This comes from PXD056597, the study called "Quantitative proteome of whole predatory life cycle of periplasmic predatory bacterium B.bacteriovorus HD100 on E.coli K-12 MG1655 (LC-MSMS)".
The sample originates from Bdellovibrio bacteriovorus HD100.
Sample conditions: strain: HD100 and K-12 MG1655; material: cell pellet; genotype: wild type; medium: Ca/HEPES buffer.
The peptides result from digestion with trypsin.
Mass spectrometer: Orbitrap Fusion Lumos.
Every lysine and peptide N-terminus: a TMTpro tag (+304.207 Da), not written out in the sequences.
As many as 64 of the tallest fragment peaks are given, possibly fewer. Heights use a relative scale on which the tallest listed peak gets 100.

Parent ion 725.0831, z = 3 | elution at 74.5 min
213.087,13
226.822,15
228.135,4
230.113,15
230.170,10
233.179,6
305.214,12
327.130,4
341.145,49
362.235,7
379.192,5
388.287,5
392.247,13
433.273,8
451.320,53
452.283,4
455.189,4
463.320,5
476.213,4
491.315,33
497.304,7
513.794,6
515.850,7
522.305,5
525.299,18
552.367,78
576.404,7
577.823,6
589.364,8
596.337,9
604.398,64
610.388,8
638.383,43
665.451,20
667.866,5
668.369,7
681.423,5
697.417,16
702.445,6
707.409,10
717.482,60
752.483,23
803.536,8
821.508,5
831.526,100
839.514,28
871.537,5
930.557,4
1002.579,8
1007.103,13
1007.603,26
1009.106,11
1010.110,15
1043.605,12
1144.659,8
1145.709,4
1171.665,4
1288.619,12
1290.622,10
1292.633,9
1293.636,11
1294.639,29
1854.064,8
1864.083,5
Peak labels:
451.320: y1 +K
552.367: y2 +T
665.451: y3 +L
752.483: y4 +S
839.514: y5 +S
1002.579: y6 +Y
392.247: b1 +S
491.315: b2 +V
604.398: b3 +I
717.482: b4 +L
831.526: b5 +N
1043.605: b7 +PD
1171.665: b8 +Q
821.508: y5-H2O
463.320: a2
576.404: a3
803.536: a5
213.087: int. PD
228.135: int. LN
327.130: int. NPD
341.145: int. PDQ
455.189: int. NPDQ
305.214: cleaved tag
Proposed sequence: SVILNPDQYSSLTK (almost certain, 99%)
Chemical formula: C85[13C]14H163N19[15N]4O30
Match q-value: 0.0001
From protein: Uncharacterized protein (Bd2436, Q6MKF8)
Position in protein: 342-355
Protein's organism: Bdellovibrio bacteriovorus
Observed mass: 2172.227 Da
Stretches of unproven order: P6-D7
Probably co-isolated: QGVIEVVDFKK, 3+, precursor 725.45. Ions: b3 589.364, b4 702.445, b6 930.557, b8 1144.659, y4 1145.709